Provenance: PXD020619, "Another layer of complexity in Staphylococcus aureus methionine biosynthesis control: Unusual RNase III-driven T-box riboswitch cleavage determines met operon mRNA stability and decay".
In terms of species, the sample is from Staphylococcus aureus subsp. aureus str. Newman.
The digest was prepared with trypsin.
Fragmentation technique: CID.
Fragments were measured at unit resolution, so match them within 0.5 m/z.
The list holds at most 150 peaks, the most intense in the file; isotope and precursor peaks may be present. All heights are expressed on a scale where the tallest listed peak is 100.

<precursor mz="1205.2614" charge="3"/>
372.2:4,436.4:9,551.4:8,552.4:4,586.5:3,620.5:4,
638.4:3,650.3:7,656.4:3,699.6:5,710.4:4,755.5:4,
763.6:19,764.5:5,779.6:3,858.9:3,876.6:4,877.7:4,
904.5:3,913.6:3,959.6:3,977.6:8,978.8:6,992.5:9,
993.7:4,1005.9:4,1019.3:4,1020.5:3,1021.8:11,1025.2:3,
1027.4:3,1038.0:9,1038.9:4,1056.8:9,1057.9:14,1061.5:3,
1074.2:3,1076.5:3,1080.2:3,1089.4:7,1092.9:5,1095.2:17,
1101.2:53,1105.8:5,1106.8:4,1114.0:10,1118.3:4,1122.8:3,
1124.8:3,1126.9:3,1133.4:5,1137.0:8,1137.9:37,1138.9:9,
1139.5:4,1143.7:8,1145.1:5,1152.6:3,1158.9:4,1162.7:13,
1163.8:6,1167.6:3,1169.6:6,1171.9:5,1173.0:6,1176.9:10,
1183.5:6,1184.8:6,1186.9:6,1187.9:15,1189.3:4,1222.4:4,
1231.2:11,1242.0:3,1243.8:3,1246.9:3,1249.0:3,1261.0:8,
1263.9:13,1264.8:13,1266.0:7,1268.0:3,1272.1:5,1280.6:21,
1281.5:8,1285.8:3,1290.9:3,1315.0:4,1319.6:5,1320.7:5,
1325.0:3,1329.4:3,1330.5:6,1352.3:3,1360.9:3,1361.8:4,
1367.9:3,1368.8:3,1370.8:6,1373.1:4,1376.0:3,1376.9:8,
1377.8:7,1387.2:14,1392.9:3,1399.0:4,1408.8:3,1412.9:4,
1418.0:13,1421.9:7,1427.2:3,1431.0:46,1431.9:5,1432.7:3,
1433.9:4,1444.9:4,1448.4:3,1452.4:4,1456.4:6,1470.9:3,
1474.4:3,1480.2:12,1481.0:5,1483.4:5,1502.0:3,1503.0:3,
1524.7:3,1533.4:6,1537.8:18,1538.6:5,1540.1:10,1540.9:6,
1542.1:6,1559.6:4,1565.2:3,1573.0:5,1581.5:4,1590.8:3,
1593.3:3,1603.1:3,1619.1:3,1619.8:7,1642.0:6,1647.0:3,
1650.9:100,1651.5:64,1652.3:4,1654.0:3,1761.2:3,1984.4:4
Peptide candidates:
  VSQPEDVSNVVSFLAGKDSDYITGQTIIVDGGM(+15.99)R - near certain, 99%
Molecular formula: C155H249N41O56S
Backbone bonds with an ion: 16 of 33
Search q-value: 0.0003
From protein: Diacetyl reductase [(S)-acetoin forming] (butA, P66775)
Residues: 223-256
Measured neutral mass: 3612.762 Da
Labelled peaks:
| m/z | ion |
|---|---|
| 436.4 | y4 |
| 551.4 | y5 |
| 763.6 | y7 |
| 876.6 | y8 |
| 977.6 | y9 |
| 1105.8 | y10 |
| 1162.7 | y11 |
| 1263.9 | y12 |
| 1376.9 | y13 |
| 1540.1 | y14 |
| 1021.8 | y19^2+ |
| 1114.0 | y21^2+ |
| 1480.2 | y28^2+ |
| 656.4 | b6 |
| 755.5 | b7 |
| 1502.0 | b14 |
| 1573.0 | b15 |
| 1038.0 | b20^2+ |
| 1647.0 | b32^2+ |
| 638.4 | b6-H2O |
| 764.5 | y7 M+1 |
| 978.8 | y9 M+1 |
| 1106.8 | y10 M+1 |
| 1163.8 | y11 M+1 |
| 1264.8 | y12 M+1 |
| 1503.0 | b14 M+1 |
| 1540.9 | y14 M+1 |